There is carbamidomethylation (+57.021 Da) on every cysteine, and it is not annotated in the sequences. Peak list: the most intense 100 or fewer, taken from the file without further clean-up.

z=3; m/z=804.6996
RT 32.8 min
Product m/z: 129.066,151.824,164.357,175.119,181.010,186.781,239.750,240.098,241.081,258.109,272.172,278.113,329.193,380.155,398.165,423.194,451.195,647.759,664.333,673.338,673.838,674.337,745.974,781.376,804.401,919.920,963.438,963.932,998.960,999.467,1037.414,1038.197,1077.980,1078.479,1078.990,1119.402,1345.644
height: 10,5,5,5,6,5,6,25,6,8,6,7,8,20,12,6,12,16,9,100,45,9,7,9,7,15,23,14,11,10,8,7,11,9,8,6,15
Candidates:
1) EQGTASNYTDPGGTKETSSATPGR, probable, 90%
Modified residues: none
Molecular formula: C97H154N30O42
Precursor error: -2.8 ppm
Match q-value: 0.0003
Source protein: AF4/FMR2 family member 4 (Aff4, Q9ESC8)
Organism: Mus musculus
Order not fixed by the main ion series: E1-Q2, G3-T4, N7-Y8, T9-D10, P11-T21, P22-G23
Matched peaks:
  175.119 y1
  329.193 y3
  1345.644 y14
  673.338 y14²⁺
  781.376 y16²⁺
  919.920 y18²⁺
  963.438 y19²⁺
  998.960 y20²⁺
  1077.980 y22²⁺
  258.109 b2
  664.333 y14-H2O²⁺
  240.098 b2-H2O
  241.081 b2-NH3
  398.165 b4-H2O
  278.113 internal-NY
  673.838 y14²⁺+i
  674.337 y14²⁺+2i
  963.932 y19²⁺+i
  999.467 y20²⁺+i
  1078.479 y22²⁺+i
  1078.990 y22²⁺+2i

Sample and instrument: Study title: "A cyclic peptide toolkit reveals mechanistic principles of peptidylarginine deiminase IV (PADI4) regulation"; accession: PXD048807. Organism(s): Mus musculus. Experimental condition: strain: E14 mouse embryonic stem cells; material: cell lysate; genotype: stable expression of human PADI4; extract: cyclic peptide pull-down. The protease used was trypsin. Instrument used: Q Exactive. Fragmentation used: HCD.